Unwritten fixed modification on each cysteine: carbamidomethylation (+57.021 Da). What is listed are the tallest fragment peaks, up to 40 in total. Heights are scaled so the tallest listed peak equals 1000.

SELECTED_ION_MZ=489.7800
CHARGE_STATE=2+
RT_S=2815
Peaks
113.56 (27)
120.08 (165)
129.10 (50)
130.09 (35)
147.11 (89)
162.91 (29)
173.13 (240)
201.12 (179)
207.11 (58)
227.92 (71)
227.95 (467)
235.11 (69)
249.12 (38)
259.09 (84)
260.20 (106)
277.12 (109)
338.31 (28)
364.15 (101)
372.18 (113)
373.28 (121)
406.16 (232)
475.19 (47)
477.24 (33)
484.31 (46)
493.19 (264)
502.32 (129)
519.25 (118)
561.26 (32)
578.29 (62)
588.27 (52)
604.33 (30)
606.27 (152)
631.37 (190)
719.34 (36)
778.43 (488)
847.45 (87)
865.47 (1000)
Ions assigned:
* 147.11 = y_1 +K
* 260.20 = y_2 +L
* 373.28 = y_3 +L
* 502.32 = y_4 +E
* 631.37 = y_5 +E
* 778.43 = y_6 +F
* 865.47 = y_7 +S
* 201.12 = b_2 +IS
* 477.24 = b_4 +FE
* 606.27 = b_5 +E
* 129.10 = y_1-H2O
* 130.09 = y_1-NH3
* 484.31 = y_4-H2O
* 847.45 = y_7-H2O
* 588.27 = b_5-H2O
* 173.13 = a_2
* 207.11 = internal SF-CO
* 235.11 = internal SF
* 249.12 = internal FE-CO
* 259.09 = internal EE
* 277.12 = internal FE
* 364.15 = internal SFE
* 372.18 = internal EEL
* 406.16 = internal FEE
* 493.19 = internal SFEE
* 519.25 = internal FEEL
* 120.08 = immonium F
What it could be: {"ISFEELLK": 0.99}
PTMs: none; Elemental formula: C46H75N9O14; Calculated mass: 977.5433 Da; Error: +2.1 ppm; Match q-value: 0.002; Residues the ladder does not order: none

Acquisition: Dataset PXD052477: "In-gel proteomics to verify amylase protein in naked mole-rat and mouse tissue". Species in the dataset: Mus musculus and Heterocephalus glaber. For digestion, trypsin was used. Tandem mass spectra were obtained on Orbitrap Exploris 480 by means of HCD fragmentation.